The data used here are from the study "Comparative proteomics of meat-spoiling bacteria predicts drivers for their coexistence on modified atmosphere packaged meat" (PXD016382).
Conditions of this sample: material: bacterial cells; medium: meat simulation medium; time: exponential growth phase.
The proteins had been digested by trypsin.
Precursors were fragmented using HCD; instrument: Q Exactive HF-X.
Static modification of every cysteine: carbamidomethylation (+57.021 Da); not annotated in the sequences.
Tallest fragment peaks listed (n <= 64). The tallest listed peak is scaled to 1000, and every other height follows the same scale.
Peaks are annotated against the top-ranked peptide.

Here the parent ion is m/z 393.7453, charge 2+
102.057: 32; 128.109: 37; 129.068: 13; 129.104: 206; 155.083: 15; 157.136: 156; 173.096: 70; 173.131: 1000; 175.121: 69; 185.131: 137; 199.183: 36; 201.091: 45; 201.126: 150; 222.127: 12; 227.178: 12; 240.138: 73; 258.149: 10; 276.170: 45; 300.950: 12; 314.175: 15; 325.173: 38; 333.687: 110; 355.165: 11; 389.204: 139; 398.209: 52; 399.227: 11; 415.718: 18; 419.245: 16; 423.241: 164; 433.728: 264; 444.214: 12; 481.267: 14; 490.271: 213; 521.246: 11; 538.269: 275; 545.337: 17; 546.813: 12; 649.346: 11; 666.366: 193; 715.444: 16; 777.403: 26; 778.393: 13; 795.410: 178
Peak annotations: 715.444 -> y7, 129.068 -> b2
Best hit: AGDVLAIK - 90%
Precursor error: +14.4 ppm; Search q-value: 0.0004; Organism: Carnobacterium divergens; Precursor neutral mass: 785.476 Da